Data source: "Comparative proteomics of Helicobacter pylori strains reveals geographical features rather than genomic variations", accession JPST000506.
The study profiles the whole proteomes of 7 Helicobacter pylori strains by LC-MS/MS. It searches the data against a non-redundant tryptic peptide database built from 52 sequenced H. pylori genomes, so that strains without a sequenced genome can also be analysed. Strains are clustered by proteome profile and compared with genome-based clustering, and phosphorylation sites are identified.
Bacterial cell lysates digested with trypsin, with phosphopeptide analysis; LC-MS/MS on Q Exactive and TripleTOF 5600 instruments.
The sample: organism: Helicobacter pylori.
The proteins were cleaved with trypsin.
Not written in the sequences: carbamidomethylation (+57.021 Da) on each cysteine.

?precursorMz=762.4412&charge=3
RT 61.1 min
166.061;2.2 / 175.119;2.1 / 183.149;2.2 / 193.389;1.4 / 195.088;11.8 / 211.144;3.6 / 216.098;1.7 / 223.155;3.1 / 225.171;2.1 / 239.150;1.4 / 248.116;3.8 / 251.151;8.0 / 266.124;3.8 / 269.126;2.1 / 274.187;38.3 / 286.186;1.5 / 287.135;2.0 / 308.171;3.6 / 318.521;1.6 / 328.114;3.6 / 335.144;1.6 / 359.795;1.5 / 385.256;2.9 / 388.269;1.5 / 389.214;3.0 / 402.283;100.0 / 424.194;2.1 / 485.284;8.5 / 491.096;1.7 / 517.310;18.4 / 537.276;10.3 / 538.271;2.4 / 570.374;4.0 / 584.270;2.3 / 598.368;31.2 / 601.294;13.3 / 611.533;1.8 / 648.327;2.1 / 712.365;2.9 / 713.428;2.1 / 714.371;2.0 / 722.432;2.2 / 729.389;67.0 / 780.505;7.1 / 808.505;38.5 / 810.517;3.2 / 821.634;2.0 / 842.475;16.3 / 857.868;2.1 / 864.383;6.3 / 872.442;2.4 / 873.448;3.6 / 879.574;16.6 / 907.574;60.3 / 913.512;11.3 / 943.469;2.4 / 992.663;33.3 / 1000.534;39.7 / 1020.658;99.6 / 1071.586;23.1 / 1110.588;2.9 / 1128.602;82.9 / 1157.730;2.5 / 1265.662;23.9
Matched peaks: y3 = 402.283, y4 = 517.310, y6 = 729.389, y7 = 842.475, y8 = 913.512, y10 = 1071.586, y11 = 1128.602, y12 = 1265.662, b4 = 485.284, b5 = 598.368, b7 = 808.505, b8 = 907.574, b9 = 1020.658, b14++ = 722.432, y2-NH3 = 286.186, y3-NH3 = 385.256, y6-NH3 = 712.365, y11-H2O = 1110.588, b14-H2O++ = 713.428, a5 = 570.374, a7 = 780.505, a8 = 879.574, a9 = 992.663, internal-IP-CO = 183.149, internal-HG = 195.088, internal-IP = 211.144, internal-TN = 216.098, internal-LH-CO = 223.155, internal-LH = 251.151, internal-HGA = 266.124, internal-GASA = 287.135, internal-LHG = 308.171, internal-PDD = 328.114
Sequence: RLTNIPLVLHGASAIPDDVRK, secure, 99%
Mods: none | Molecular formula: C101H173N31O29 | Theoretical neutral mass: 2284.3015 Da | Mass error: +0.1 ppm | Cleavages seen: 12 of 20 | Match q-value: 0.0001 | Species: Helicobacter pylori | Neutral mass: 2284.302 Da | Order not shown by the fragments: R1-N4, P6-L7, A12-S13, P16-D17, V19-K21